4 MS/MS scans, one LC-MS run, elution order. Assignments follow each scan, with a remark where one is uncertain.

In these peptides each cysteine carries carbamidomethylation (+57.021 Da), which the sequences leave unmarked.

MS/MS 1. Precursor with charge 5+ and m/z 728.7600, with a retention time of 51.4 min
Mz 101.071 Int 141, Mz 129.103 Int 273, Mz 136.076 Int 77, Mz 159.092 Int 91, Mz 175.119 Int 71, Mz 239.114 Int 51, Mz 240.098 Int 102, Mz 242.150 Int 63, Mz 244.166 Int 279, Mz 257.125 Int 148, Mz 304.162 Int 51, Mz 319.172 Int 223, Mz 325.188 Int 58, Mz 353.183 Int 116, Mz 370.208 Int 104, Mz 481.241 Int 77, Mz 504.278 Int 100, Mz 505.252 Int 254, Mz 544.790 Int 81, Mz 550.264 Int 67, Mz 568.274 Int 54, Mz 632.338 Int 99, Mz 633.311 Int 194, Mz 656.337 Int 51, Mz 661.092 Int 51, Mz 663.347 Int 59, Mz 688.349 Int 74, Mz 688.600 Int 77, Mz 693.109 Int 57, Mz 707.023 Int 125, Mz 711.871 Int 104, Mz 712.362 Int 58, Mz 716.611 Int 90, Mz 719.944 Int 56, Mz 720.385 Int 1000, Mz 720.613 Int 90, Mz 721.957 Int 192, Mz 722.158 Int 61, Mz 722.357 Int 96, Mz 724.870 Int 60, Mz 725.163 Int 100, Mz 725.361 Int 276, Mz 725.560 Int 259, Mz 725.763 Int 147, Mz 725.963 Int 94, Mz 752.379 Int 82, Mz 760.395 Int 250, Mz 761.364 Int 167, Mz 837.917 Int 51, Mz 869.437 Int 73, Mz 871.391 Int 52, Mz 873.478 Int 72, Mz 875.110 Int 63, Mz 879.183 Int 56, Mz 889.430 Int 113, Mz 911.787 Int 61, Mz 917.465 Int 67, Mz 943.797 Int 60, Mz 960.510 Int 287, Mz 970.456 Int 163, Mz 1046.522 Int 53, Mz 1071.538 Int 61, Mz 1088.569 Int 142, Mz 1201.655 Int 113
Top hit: KYHN[Deamidated]VGLSKCEIKVAMSKEQYQQQQQWGSR (confidence 20%); KYHNVGLSKCEIKVAMSKEQ[Deamidated]YQQQQQWGSR (confidence 15%); KYHNVGLSKCEIKVAMSKEQYQ[Deamidated]QQQQWGSR (confidence 10%); KYHNVGLSKCEIKVAMSKEQYQQ[Deamidated]QQQWGSR (confidence 10%)
Localization is not certain.
Peak assignments (top candidate):
Mz 101.071 Int 141 "Imm-Q", Mz 129.103 Int 273 "none", Mz 136.076 Int 77 "Imm-Y", Mz 159.092 Int 91 "Imm-W", Mz 175.119 Int 71 "y(1)", Mz 239.114 Int 51 "none", Mz 240.098 Int 102 "none", Mz 242.150 Int 63 "none", Mz 244.166 Int 279 "none", Mz 257.125 Int 148 "none", Mz 304.162 Int 51 "none", Mz 319.172 Int 223 "y(3)", Mz 325.188 Int 58 "none", Mz 353.183 Int 116 "none", Mz 370.208 Int 104 "none", Mz 481.241 Int 77 "none", Mz 504.278 Int 100 "none", Mz 505.252 Int 254 "y(4)", Mz 544.790 Int 81 "none", Mz 550.264 Int 67 "none", Mz 568.274 Int 54 "none", Mz 632.338 Int 99 "none", Mz 633.311 Int 194 "y(5)", Mz 656.337 Int 51 "none", Mz 661.092 Int 51 "none", Mz 663.347 Int 59 "none", Mz 688.349 Int 74 "none", Mz 688.600 Int 77 "none", Mz 693.109 Int 57 "none", Mz 707.023 Int 125 "none", Mz 711.871 Int 104 "none", Mz 712.362 Int 58 "none", Mz 716.611 Int 90 "none", Mz 719.944 Int 56 "none", Mz 720.385 Int 1000 "none", Mz 720.613 Int 90 "none", Mz 721.957 Int 192 "none", Mz 722.158 Int 61 "none", Mz 722.357 Int 96 "none", Mz 724.870 Int 60 "none", Mz 725.163 Int 100 "p-H2O⁵⁺", Mz 725.361 Int 276 "p-NH3⁵⁺", Mz 725.560 Int 259 "p-NH3⁵⁺ M+1", Mz 725.763 Int 147 "p-NH3⁵⁺ M+2", Mz 725.963 Int 94 "p-NH3⁵⁺ M+3", Mz 752.379 Int 82 "none", Mz 760.395 Int 250 "none", Mz 761.364 Int 167 "y(6)", Mz 837.917 Int 51 "none", Mz 869.437 Int 73 "none", Mz 871.391 Int 52 "none", Mz 873.478 Int 72 "none", Mz 875.110 Int 63 "b(22)³⁺", Mz 879.183 Int 56 "none", Mz 889.430 Int 113 "y(7)", Mz 911.787 Int 61 "none", Mz 917.465 Int 67 "none", Mz 943.797 Int 60 "none", Mz 960.510 Int 287 "none", Mz 970.456 Int 163 "none", Mz 1046.522 Int 53 "none", Mz 1071.538 Int 61 "none", Mz 1088.569 Int 142 "none", Mz 1201.655 Int 113 "none"

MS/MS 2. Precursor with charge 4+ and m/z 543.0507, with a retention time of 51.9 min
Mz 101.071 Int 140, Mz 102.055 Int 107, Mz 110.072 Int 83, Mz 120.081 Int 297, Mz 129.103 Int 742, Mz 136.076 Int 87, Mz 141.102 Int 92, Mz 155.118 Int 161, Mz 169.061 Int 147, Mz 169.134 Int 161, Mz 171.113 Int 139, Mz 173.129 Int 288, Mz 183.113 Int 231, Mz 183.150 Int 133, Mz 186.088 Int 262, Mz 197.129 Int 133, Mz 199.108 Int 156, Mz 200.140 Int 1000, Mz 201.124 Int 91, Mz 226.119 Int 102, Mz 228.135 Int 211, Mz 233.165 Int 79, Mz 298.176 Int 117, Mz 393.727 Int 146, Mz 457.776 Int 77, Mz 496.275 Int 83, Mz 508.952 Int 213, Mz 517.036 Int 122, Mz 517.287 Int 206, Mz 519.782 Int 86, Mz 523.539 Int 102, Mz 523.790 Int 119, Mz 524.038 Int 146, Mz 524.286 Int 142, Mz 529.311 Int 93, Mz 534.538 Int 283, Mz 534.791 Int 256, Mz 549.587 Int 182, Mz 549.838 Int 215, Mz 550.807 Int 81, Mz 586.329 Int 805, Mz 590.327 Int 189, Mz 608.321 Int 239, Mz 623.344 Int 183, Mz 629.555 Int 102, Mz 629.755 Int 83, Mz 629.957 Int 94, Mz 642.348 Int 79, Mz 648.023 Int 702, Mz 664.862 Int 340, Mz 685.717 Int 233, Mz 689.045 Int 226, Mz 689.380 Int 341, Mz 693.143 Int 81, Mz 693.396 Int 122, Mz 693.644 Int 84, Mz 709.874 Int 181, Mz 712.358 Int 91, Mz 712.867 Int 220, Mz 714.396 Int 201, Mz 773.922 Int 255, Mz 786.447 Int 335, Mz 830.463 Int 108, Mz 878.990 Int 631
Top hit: NLGQPIKIRFQESEERPK (confidence 90%)
Bonds covered: 7 of 17 | Protein: Heat shock 70 kDa protein 4 (HSPA4, P34932) | Protein's organism: Homo sapiens | Order not shown by the fragments: G3-Q4, I8-E14, E15-K18
Peak assignments:
Mz 101.071 Int 140 "Imm-Q", Mz 102.055 Int 107 "Imm-E", Mz 110.072 Int 83 "none", Mz 120.081 Int 297 "Imm-F", Mz 129.103 Int 742 "y(1)-H2O", Mz 136.076 Int 87 "none", Mz 141.102 Int 92 "none", Mz 155.118 Int 161 "none", Mz 169.061 Int 147 "none", Mz 169.134 Int 161 "none", Mz 171.113 Int 139 "none", Mz 173.129 Int 288 "none", Mz 183.113 Int 231 "none", Mz 183.150 Int 133 "none", Mz 186.088 Int 262 "none", Mz 197.129 Int 133 "none", Mz 199.108 Int 156 "none", Mz 200.140 Int 1000 "a(2)", Mz 201.124 Int 91 "none", Mz 226.119 Int 102 "none", Mz 228.135 Int 211 "b(2)", Mz 233.165 Int 79 "none", Mz 298.176 Int 117 "none", Mz 393.727 Int 146 "none", Mz 457.776 Int 77 "none", Mz 496.275 Int 83 "none", Mz 508.952 Int 213 "none", Mz 517.036 Int 122 "none", Mz 517.287 Int 206 "none", Mz 519.782 Int 86 "none", Mz 523.539 Int 102 "none", Mz 523.790 Int 119 "none", Mz 524.038 Int 146 "none", Mz 524.286 Int 142 "none", Mz 529.311 Int 93 "y(4)", Mz 534.538 Int 283 "none", Mz 534.791 Int 256 "none", Mz 549.587 Int 182 "none", Mz 549.838 Int 215 "none", Mz 550.807 Int 81 "none", Mz 586.329 Int 805 "y(14)³⁺", Mz 590.327 Int 189 "none", Mz 608.321 Int 239 "none", Mz 623.344 Int 183 "none", Mz 629.555 Int 102 "none", Mz 629.755 Int 83 "none", Mz 629.957 Int 94 "none", Mz 642.348 Int 79 "none", Mz 648.023 Int 702 "y(16)³⁺", Mz 664.862 Int 340 "none", Mz 685.717 Int 233 "y(17)³⁺", Mz 689.045 Int 226 "none", Mz 689.380 Int 341 "none", Mz 693.143 Int 81 "none", Mz 693.396 Int 122 "none", Mz 693.644 Int 84 "none", Mz 709.874 Int 181 "y(11)²⁺", Mz 712.358 Int 91 "none", Mz 712.867 Int 220 "none", Mz 714.396 Int 201 "none", Mz 773.922 Int 255 "y(12)²⁺", Mz 786.447 Int 335 "none", Mz 830.463 Int 108 "y(13)²⁺", Mz 878.990 Int 631 "y(14)²⁺"

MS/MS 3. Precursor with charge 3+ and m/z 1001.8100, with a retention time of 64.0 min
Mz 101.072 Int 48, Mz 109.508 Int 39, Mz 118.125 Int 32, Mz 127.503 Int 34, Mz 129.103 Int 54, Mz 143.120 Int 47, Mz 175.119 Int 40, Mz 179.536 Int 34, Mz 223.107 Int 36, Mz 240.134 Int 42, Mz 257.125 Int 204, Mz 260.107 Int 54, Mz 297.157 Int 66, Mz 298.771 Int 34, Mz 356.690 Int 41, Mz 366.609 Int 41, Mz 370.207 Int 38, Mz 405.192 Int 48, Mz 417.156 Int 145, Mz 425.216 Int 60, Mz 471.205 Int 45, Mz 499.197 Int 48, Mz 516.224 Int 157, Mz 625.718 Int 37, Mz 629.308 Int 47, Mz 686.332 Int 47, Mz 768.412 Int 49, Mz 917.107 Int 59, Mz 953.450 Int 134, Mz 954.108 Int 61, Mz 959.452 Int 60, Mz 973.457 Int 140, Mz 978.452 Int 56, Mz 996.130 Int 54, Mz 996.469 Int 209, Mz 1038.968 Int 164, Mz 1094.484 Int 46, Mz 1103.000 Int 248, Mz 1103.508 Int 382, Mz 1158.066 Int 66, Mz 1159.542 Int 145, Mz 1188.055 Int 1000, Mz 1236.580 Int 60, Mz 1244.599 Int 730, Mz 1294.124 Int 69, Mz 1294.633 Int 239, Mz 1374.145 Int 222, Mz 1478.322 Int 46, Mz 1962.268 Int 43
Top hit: AGQCVIGLQMGTNKCASQSGMTAYGTRR (confidence 90%)
Bonds covered: 10 of 27 | Protein: Calponin-2 (CNN2, Q99439) | Protein's organism: Homo sapiens | Order not shown by the fragments: A1-Q3, G11-S19, G20-R27
Peak assignments:
Mz 101.072 Int 48 "a(2)", Mz 109.508 Int 39 "none", Mz 118.125 Int 32 "none", Mz 127.503 Int 34 "none", Mz 129.103 Int 54 "none", Mz 143.120 Int 47 "none", Mz 175.119 Int 40 "y(1)", Mz 179.536 Int 34 "none", Mz 223.107 Int 36 "none", Mz 240.134 Int 42 "none", Mz 257.125 Int 204 "b(3)", Mz 260.107 Int 54 "internal CV", Mz 297.157 Int 66 "none", Mz 298.771 Int 34 "none", Mz 356.690 Int 41 "none", Mz 366.609 Int 41 "none", Mz 370.207 Int 38 "none", Mz 405.192 Int 48 "none", Mz 417.156 Int 145 "b(4)", Mz 425.216 Int 60 "none", Mz 471.205 Int 45 "none", Mz 499.197 Int 48 "b(5)-NH3", Mz 516.224 Int 157 "b(5)", Mz 625.718 Int 37 "none", Mz 629.308 Int 47 "b(6)", Mz 686.332 Int 47 "b(7)", Mz 768.412 Int 49 "none", Mz 917.107 Int 59 "none", Mz 953.450 Int 134 "none", Mz 954.108 Int 61 "none", Mz 959.452 Int 60 "none", Mz 973.457 Int 140 "y(18)²⁺", Mz 978.452 Int 56 "none", Mz 996.130 Int 54 "p-NH3³⁺", Mz 996.469 Int 209 "b(19)²⁺", Mz 1038.968 Int 164 "y(19)²⁺", Mz 1094.484 Int 46 "y(20)-NH3²⁺", Mz 1103.000 Int 248 "y(20)²⁺", Mz 1103.508 Int 382 "y(20)²⁺ M+1", Mz 1158.066 Int 66 "none", Mz 1159.542 Int 145 "y(21)²⁺", Mz 1188.055 Int 1000 "y(22)²⁺", Mz 1236.580 Int 60 "none", Mz 1244.599 Int 730 "y(23)²⁺", Mz 1294.124 Int 69 "y(24)²⁺", Mz 1294.633 Int 239 "none", Mz 1374.145 Int 222 "y(25)²⁺", Mz 1478.322 Int 46 "none", Mz 1962.268 Int 43 "none"

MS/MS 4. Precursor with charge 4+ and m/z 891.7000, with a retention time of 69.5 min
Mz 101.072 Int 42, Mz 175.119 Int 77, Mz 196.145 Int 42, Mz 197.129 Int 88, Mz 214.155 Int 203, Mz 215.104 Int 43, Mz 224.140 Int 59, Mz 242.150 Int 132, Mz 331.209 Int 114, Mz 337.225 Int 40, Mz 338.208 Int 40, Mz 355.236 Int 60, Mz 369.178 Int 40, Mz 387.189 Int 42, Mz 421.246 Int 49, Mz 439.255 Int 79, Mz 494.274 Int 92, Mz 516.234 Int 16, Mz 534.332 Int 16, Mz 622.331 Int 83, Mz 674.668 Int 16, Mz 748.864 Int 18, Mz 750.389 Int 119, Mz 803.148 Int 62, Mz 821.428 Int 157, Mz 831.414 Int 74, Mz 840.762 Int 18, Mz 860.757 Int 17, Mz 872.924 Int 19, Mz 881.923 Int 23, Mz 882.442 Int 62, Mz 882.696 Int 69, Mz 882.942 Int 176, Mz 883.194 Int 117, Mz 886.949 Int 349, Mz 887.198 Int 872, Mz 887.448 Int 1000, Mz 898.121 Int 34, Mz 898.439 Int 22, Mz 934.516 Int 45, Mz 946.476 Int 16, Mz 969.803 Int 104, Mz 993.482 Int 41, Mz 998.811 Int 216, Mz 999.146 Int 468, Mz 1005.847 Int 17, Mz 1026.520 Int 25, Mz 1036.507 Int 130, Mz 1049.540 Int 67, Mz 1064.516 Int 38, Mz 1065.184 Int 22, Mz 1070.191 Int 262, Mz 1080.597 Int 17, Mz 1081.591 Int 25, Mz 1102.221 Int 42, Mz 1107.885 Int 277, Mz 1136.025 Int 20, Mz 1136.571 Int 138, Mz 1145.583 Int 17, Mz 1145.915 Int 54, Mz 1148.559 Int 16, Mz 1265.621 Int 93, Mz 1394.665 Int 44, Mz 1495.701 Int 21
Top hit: QLLTLSSELSQARDENKRTHNDIIHNENMR with an M+1 precursor (confidence 80%); QLLTLSSELSQ[Deamidated]ARDENKRTHNDIIHNENMR (confidence 5%)
Protein: Ezrin (EZR, P15311) | Protein's organism: Homo sapiens
Peak assignments (top candidate):
Mz 101.072 Int 42 "a(1)", Mz 175.119 Int 77 "y(1)", Mz 196.145 Int 42 "none", Mz 197.129 Int 88 "none", Mz 214.155 Int 203 "a(2)", Mz 215.104 Int 43 "none", Mz 224.140 Int 59 "b(2)-H2O", Mz 242.150 Int 132 "b(2)", Mz 331.209 Int 114 "none", Mz 337.225 Int 40 "b(3)-H2O", Mz 338.208 Int 40 "b(3)-NH3", Mz 355.236 Int 60 "b(3)", Mz 369.178 Int 40 "none", Mz 387.189 Int 42 "none", Mz 421.246 Int 49 "none", Mz 439.255 Int 79 "b(4)-NH3", Mz 494.274 Int 92 "none", Mz 516.234 Int 16 "none", Mz 534.332 Int 16 "none", Mz 622.331 Int 83 "none", Mz 674.668 Int 16 "none", Mz 748.864 Int 18 "none", Mz 750.389 Int 119 "none", Mz 803.148 Int 62 "none", Mz 821.428 Int 157 "none", Mz 831.414 Int 74 "none", Mz 840.762 Int 18 "none", Mz 860.757 Int 17 "none", Mz 872.924 Int 19 "none", Mz 881.923 Int 23 "none", Mz 882.442 Int 62 "none", Mz 882.696 Int 69 "none", Mz 882.942 Int 176 "none", Mz 883.194 Int 117 "none", Mz 886.949 Int 349 "p-H2O⁴⁺", Mz 887.198 Int 872 "p-NH3⁴⁺", Mz 887.448 Int 1000 "p-NH3⁴⁺ M+1", Mz 898.121 Int 34 "none", Mz 898.439 Int 22 "none", Mz 934.516 Int 45 "none", Mz 946.476 Int 16 "y(15)²⁺", Mz 969.803 Int 104 "y(24)³⁺", Mz 993.482 Int 41 "none", Mz 998.811 Int 216 "y(25)³⁺", Mz 999.146 Int 468 "y(25)³⁺ M+1", Mz 1005.847 Int 17 "none", Mz 1026.520 Int 25 "y(8)", Mz 1036.507 Int 130 "y(26)³⁺", Mz 1049.540 Int 67 "none", Mz 1064.516 Int 38 "none", Mz 1065.184 Int 22 "none", Mz 1070.191 Int 262 "y(27)³⁺", Mz 1080.597 Int 17 "none", Mz 1081.591 Int 25 "none", Mz 1102.221 Int 42 "none", Mz 1107.885 Int 277 "y(28)³⁺", Mz 1136.025 Int 20 "none", Mz 1136.571 Int 138 "none", Mz 1145.583 Int 17 "y(29)³⁺", Mz 1145.915 Int 54 "y(29)³⁺ M+1", Mz 1148.559 Int 16 "none", Mz 1265.621 Int 93 "none", Mz 1394.665 Int 44 "none", Mz 1495.701 Int 21 "none"

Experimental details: The analysed material came from Homo sapiens. The sample: strain: K562; material: cytoplasmic fraction; extract: total protein; method: nanoLC-MS/MS Q Exactive Plus, data-dependent; fraction: unfractionated. Digestion was done with trypsin. The technique used to fragment the peptides was HCD.